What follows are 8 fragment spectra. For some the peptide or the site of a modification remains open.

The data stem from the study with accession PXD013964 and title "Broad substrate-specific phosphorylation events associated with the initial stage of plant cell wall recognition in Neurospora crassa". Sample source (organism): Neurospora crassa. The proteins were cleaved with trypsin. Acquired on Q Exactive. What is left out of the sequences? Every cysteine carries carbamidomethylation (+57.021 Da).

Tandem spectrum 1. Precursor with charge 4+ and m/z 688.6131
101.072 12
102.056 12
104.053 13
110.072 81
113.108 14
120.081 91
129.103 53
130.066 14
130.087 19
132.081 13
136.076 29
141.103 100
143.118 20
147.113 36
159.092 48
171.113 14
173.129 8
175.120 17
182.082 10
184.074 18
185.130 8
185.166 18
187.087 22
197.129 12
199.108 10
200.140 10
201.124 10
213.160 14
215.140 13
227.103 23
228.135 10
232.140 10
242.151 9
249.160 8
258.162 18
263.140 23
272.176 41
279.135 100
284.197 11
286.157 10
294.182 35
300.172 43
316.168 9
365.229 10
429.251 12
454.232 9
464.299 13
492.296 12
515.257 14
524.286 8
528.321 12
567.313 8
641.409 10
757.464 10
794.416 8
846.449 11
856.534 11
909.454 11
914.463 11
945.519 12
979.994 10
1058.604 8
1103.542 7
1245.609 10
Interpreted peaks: y1 at 147.113; y2 at 294.182; y3++ at 197.129; y4 at 524.286; y7 at 794.416; y8 at 909.454; y10 at 1103.542; y12 at 1245.609; y18++ at 979.994; b2 at 300.172; y1-H2O at 129.103; y1-NH3 at 130.087; a2 at 272.176; internal-VIA at 284.197; internal-PEIN at 454.232; internal-PEINL at 567.313; Imm-E at 102.056; Imm-M at 104.053; Imm-H at 110.072; Imm-F at 120.081; Imm-W at 159.092
Proposed sequence: IWVIAAHPEINLFAAGHDNGVMVFK at M+2 - 90%
Formula: C129H193N33O32S; Matched intensity: 43%; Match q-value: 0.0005; Species: Neurospora crassa; Measured neutral mass: 2750.423 Da (M+2 peak); Residues the ladder does not order: I1-W2, V3-H7, P8-F13, G16-H17, N19-V21

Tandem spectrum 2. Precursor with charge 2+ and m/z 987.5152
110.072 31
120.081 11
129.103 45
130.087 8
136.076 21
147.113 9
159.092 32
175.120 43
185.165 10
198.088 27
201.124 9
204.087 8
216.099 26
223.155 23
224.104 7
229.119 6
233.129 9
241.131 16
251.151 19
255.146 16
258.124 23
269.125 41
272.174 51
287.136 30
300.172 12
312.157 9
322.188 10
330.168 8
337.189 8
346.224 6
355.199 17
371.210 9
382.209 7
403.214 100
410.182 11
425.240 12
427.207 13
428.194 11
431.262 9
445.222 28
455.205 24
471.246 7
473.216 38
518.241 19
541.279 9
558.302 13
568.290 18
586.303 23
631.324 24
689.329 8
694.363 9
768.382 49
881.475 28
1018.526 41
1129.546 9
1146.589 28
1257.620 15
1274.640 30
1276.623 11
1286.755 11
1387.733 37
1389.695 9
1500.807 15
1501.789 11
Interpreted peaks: y1 at 175.120; y2 at 272.174; y3 at 403.214; y4 at 518.241; y5 at 631.324; y6 at 768.382; y7 at 881.475; y8 at 1018.526; y9 at 1146.589; y10 at 1274.640; y11 at 1387.733; y11++ at 694.363; y12 at 1500.807; b3 at 216.099; b4 at 287.136; b5 at 473.216; b6 at 586.303; y2-NH3 at 255.146; y9-NH3 at 1129.546; y10-NH3 at 1257.620; b3-H2O at 198.088; b4-H2O at 269.125; b5-H2O at 455.205; b6-H2O at 568.290; a5 at 445.222; a6 at 558.302; internal-LD-CO at 201.124; internal-HL-CO at 223.155; internal-LD at 229.119; internal-HL at 251.151; internal-AW at 258.124; internal-WI at 300.172; internal-AWI at 371.210; Imm-H at 110.072; Imm-W at 159.092
Proposed sequence: GGTAWIIQQHLHLDMPR at M+1 - 99%
Formula: C88H137N27O23S; Matched intensity: 74%; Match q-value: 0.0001; Species: Neurospora crassa; Measured neutral mass: 1973.016 Da (M+1 peak); Residues the ladder does not order: G1-T3

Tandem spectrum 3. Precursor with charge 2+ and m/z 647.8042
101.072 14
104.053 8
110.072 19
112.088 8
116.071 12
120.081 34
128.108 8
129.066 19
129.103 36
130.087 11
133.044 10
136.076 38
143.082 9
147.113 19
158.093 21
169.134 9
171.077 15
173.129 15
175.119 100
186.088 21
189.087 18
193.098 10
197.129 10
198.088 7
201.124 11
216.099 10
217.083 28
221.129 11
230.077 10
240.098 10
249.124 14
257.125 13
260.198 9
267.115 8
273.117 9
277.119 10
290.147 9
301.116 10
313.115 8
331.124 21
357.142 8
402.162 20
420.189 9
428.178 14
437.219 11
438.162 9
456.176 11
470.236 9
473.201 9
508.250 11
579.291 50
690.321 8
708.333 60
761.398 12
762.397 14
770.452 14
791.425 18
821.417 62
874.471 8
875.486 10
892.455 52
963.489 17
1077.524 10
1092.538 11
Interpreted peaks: y1 at 175.119; y2 at 290.147; y3 at 437.219; y4 at 508.250; y5 at 579.291; y6 at 708.333; y7 at 821.417; y8 at 892.455; y9 at 963.489; y10 at 1077.524; b2 at 217.083; b3 at 331.124; b4 at 402.162; b5 at 473.201; y1-NH3 at 158.093; y2-NH3 at 273.117; y3-NH3 at 420.189; y6-H2O at 690.321; b3-H2O at 313.115; b5-NH3 at 456.176; a2 at 189.087; internal-AA at 143.082; internal-NA at 186.088; internal-DN at 230.077; internal-NAA at 257.125; internal-DNA at 301.116; Imm-R-NH3 at 112.088; Imm-F at 120.081
Proposed sequence: TDNAAIEAAFDR at M+1 - 99%
Formula: C54H84N16O21; Matched intensity: 58%; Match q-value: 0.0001; Species: Neurospora crassa; Measured neutral mass: 1293.594 Da (M+1 peak); Residues the ladder does not order: T1-D2

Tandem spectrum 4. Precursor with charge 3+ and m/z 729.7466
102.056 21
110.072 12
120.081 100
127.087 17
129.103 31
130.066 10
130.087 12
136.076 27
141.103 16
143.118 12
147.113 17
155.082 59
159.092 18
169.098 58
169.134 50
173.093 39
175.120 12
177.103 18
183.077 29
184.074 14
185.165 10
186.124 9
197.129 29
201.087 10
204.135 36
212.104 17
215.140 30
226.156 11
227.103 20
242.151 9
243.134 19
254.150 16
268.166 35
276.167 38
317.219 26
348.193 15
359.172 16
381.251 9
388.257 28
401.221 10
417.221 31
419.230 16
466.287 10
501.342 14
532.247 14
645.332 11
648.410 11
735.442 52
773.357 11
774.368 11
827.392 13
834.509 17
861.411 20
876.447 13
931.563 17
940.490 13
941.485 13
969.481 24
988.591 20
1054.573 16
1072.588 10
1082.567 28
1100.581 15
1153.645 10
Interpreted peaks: y1 at 147.113; y2 at 204.135; y3 at 317.219; y4 at 388.257; y5 at 501.342; y6 at 648.410; y7 at 735.442; y8 at 834.509; y9 at 931.563; y9++ at 466.287; y10 at 988.591; b2 at 201.087; b10 at 1100.581; y1-H2O at 129.103; y1-NH3 at 130.087; y2-H2O at 186.124; b2-H2O at 183.077; b7-H2O at 773.357; b9-H2O at 969.481; b10-H2O at 1082.567; a1 at 102.056; a2 at 173.093; a10 at 1072.588; internal-ALG at 242.151; internal-VGP at 254.150; internal-SFL at 348.193; internal-SFLA at 419.230; Imm-F at 120.081
Proposed sequence: EAGFQ[+0.9840]TRPVLVGPVSFLALGK - 65%; or EAGFQTR[+0.9840]PVLVGPVSFLALGK - 25%
Species: Neurospora crassa; Measured neutral mass: 2186.218 Da

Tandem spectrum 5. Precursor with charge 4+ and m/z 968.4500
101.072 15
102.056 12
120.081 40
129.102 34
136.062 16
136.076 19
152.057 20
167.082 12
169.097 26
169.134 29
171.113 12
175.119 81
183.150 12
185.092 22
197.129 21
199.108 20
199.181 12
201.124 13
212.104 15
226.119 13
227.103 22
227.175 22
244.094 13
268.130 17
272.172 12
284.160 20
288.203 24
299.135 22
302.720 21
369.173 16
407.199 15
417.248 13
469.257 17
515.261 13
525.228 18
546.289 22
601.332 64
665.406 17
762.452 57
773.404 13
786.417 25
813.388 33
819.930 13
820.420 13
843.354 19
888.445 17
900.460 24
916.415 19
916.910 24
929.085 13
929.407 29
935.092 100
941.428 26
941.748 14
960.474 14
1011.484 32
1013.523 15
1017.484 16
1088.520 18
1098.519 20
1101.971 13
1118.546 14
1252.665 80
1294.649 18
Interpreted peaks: y1 at 175.119; y4 at 515.261; y7 at 813.388; y7++ at 407.199; y9 at 1011.484; y10 at 1098.519; y12 at 1294.649; y17++ at 888.445; a1 at 102.056; Imm-Q at 101.072
Proposed sequence: ERPIS[+79.9663]EMTVSEISGSSIPN[+0.9840]SPEPAPVSPTPSNPQDR - 20%; or ERPIS[+79.9663]EMTVSEISGSSIPNSPEPAPVSPTPSNPQDR at M+1 - 15%; or ERPISEMT[+79.9663]VSEISGSSIPNSPEPAPVSPTPSNPQDR at M+1 - 5%; or ERPISEMTVS[+79.9663]EISGSSIPNSPEPAPVSPTPSNPQDR at M+1 - 5%; or anything else - 55%
Measured neutral mass: 3869.771 Da

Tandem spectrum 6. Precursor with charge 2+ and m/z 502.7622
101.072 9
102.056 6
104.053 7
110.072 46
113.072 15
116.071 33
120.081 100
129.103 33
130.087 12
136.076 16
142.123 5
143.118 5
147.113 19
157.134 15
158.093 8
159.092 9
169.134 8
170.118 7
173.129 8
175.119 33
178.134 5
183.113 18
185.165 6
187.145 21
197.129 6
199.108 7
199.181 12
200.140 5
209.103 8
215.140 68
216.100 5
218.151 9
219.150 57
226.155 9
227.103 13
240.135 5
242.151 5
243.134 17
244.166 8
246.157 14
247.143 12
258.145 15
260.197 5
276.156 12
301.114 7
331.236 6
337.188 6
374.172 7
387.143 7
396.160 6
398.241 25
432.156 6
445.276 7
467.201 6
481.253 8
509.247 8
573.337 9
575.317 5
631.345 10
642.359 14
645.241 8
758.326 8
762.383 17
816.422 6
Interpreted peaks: y1 at 147.113; y2 at 218.151; y3 at 331.236; y4 at 445.276; y6 at 631.345; y7 at 762.383; b2 at 243.134; b3 at 374.172; y1-H2O at 129.103; y1-NH3 at 130.087; y2-H2O at 200.140; a2 at 215.140; Imm-M at 104.053
Proposed sequence: VE[+14.0157]MADNLAK - 75%; or anything else - 25%
Measured neutral mass: 1003.510 Da

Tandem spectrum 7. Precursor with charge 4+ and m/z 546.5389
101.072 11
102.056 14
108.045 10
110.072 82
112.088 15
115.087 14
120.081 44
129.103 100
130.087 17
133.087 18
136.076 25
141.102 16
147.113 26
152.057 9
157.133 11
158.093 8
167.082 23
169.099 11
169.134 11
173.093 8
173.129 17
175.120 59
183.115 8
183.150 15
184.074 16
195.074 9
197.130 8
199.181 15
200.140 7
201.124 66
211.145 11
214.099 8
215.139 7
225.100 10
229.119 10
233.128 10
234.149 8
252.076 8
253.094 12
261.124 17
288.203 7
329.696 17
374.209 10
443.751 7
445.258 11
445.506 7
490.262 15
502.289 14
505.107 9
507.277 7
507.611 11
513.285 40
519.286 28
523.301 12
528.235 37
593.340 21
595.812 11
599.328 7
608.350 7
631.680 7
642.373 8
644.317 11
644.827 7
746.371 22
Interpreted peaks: none made
Proposed sequence: unknown
Measured neutral mass: 2182.126 Da

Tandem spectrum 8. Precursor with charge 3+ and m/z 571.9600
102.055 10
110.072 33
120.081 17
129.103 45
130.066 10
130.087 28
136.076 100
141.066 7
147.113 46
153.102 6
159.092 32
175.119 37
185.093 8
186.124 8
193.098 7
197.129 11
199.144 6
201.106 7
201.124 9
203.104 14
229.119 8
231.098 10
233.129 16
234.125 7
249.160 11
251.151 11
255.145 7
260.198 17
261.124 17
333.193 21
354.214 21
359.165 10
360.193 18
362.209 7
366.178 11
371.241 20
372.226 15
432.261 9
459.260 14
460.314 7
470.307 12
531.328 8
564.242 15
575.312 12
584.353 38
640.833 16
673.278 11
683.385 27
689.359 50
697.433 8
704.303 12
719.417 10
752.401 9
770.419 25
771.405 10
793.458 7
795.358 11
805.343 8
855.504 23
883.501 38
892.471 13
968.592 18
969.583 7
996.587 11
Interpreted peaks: y1 at 175.119; y3 at 371.241; y3++ at 186.124; y4 at 470.307; y5 at 584.353; y6 at 697.433; b2 at 251.151; b3 at 366.178; b5 at 673.278; y3-NH3 at 354.214; Imm-E at 102.055; Imm-H at 110.072; Imm-F at 120.081
Proposed sequence: IHDFCVNEINVPVR at M+2 - 98%
Formula: C75H118N22O22S; Matched intensity: 22%; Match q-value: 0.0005; Species: Neurospora crassa; Measured neutral mass: 1712.858 Da (M+2 peak); Residues the ladder does not order: I1-H2, F4-C5, V6-E8, P12-V13